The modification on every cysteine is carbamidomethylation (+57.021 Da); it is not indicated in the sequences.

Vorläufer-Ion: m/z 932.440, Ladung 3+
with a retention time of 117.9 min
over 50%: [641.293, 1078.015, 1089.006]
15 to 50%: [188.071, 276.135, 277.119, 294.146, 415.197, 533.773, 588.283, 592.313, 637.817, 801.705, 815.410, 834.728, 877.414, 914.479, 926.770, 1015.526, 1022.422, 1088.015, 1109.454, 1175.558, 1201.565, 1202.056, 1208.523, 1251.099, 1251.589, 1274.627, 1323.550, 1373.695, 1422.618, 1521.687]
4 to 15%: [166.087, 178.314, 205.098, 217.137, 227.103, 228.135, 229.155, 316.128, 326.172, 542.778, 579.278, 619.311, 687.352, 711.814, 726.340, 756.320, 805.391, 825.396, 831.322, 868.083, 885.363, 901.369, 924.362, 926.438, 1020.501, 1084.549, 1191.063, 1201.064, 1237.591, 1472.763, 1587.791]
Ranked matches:
  MISRTPEVTCVVVDVSHEDPEVQF with a sodium ion in place of a proton (+21.982 Da) (unlocalised) (0.90)
Identified fragments:
y5: 641.293
b19++: 1078.015
b21++: 1202.056
y11: 1323.550
y12: 1422.618
y9: 1109.454
b22++: 1251.589
y2-H2O: 276.135
b11: 1274.627
y2-NH3: 277.119
b8: 914.479
b11++: 637.817
y13: 1521.687
parent-NH3+++: 926.770
b10: 1175.558
b10++: 588.283
y2: 294.146
y8: 1022.422
b9: 1015.526
b12: 1373.695
y10: 1208.523
b7: 815.410
b14: 1587.791
b12++: 687.352
b18++: 1020.501
b10-H2O++: 579.278
y7: 885.363
int PE: 227.103
parent-H2O+++: 926.438
int VQ: 228.135
int PEV: 326.172
a2: 217.137
y6: 756.320
b13: 1472.763
y12++: 711.814
y1: 166.087

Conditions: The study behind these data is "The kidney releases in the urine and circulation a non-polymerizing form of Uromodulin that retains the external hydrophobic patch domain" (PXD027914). The sample analysed here came from Homo sapiens. Sample details: method: Orbitrap Fusion Lumos, chymotrypsin digest, EThcD. Digestion was done with chymotrypsin. Fragmentation by HCD.